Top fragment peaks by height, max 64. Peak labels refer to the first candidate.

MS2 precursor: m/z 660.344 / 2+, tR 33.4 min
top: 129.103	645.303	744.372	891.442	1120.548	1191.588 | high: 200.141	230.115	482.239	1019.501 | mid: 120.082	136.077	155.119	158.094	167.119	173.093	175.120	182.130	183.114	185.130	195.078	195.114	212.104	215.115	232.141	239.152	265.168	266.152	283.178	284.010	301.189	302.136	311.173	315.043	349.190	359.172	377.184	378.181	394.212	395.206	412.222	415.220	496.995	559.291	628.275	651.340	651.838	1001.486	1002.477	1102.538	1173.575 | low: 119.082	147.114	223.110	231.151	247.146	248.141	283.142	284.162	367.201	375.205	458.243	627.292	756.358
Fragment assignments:
  120.082 imm(F)
  136.077 imm(Y)
  158.094 y1-NH3
  173.093 AT internal
  175.120 y1
  182.130 b2-H2O
  183.114 b2-NH3
  200.141 b2
  212.104 TQ-H2O internal
  215.115 y2-NH3
  230.115 TQ internal
  232.141 y2
  247.146 FV internal
  283.178 b3-H2O
  284.162 b3-NH3
  301.189 b3
  359.172 TQF-H2O internal
  375.205 QFV internal
  377.184 TQF internal
  378.181 y3-NH3
  395.206 y3
  412.222 b4-NH3
  482.239 y4
  559.291 b5-NH3
  627.292 y5-H2O
  628.275 y5-NH3
  645.303 y5
  651.340 precursor-H2O^2
  651.838 precursor-NH3^2
  744.372 y6
  891.442 y7
  1001.486 y8-H2O
  1002.477 y8-NH3
  1019.501 y8
  1102.538 y9-H2O
  1120.548 y9
  1173.575 y10-H2O
  1191.588 y10
Candidates, best first:
  KATQFVYSYGR 99%
Formula: C61H90N16O17 | Explained intensity: 77% | Neutral mass: 1318.673 Da | Stretches of unproven order: none

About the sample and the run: The sample comes from Homo sapiens. Peptides were produced with trypsin as the protease. Precursor fragmentation: HCD.